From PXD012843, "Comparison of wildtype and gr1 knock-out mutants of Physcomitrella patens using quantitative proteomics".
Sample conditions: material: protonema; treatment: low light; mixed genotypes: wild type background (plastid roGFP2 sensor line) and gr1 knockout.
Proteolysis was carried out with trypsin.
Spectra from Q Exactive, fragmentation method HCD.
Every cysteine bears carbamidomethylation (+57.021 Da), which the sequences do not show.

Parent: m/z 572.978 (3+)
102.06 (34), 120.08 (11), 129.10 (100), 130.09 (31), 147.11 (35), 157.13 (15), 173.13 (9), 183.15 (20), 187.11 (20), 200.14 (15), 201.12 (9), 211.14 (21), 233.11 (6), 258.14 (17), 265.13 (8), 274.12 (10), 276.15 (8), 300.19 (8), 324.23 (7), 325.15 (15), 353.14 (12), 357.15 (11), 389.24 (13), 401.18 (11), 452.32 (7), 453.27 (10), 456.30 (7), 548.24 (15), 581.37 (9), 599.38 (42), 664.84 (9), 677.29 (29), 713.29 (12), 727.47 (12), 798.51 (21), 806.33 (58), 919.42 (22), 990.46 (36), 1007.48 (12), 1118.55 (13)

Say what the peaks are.
147.11 (y1) | 276.15 (y2) | 389.24 (y3) | 599.38 (y5) | 300.19 (y5^2+) | 727.47 (y6) | 798.51 (y7) | 456.30 (y8^2+) | 401.18 (b3) | 548.24 (b4) | 677.29 (b5) | 806.33 (b6) | 919.42 (b7) | 990.46 (b8) | 1118.55 (b9) | 664.84 (b11^2+) | 129.10 (y1-H2O) | 130.09 (y1-NH3) | 258.14 (y2-H2O) | 581.37 (y5-H2O) | 183.15 (int(PI-CO)) | 200.14 (int(AK)) | 211.14 (int(PI)) | 324.23 (int(PIL)) | 452.32 (int(KPIL)) | 453.27 (int(PILE)) | 102.06 (imm(E)) | 120.08 (imm(F))

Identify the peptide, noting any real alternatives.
{"RDEFEELAKPILEK": "99%"}

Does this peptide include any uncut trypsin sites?
1 in total, after R1.